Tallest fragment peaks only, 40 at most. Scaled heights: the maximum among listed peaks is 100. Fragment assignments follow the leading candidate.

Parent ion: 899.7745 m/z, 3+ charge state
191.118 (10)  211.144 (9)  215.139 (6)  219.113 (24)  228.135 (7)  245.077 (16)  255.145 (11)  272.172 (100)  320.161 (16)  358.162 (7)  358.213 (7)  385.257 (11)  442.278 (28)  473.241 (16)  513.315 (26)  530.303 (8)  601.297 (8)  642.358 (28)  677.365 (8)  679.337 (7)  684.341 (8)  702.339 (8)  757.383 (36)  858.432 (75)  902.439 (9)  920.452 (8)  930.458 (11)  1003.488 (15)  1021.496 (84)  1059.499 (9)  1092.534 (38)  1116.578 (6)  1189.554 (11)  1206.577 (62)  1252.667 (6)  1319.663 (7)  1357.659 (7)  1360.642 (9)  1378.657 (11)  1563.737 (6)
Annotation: y(2) = 272.172; y(3) = 385.257; y(4) = 442.278; y(5) = 513.315; y(6) = 642.358; y(7) = 757.383; y(8) = 858.432; y(10) = 1092.534; y(11) = 1206.577; y(12) = 1319.663; y(14) = 1563.737; b(2) = 219.113; b(3) = 320.161; b(5) = 530.303; b(6) = 677.365; b(9) = 920.452; b(10) = 1021.496; b(13) = 1378.657; y(2)-NH3 = 255.145; y(11)-NH3 = 1189.554; b(9)-H2O = 902.439; b(10)-H2O = 1003.488; b(11)-H2O = 1116.578; b(13)-H2O = 1360.642; a(2) = 191.118; internal PI = 211.144; internal TL = 215.139; internal IN = 228.135; internal DE = 245.077; internal LDE = 358.162; internal PIF = 358.213; internal PIFD = 473.241; internal PIFDGA = 601.297
Possible sequences:
* FATPIFDGATLDEINAYTDEAGIPR: 99%
Modified residues: none
Matched intensity: 93%
Bond coverage: 17 of 24
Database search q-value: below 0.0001
Neutral mass: 2696.302 Da

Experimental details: The sample analysed here came from Maribacter sp. MAR_2009_72. Sample details: strain: MAR_2009_72 (DSM 29384); material: cells; medium: HaHa_100V with 0.3 g/L casamino acids; treatment: galactose; dose: 2 g/L; time: harvest at OD600 0.25. Protease used: trypsin. Precursors were fragmented using HCD; instrument: Q Exactive HF.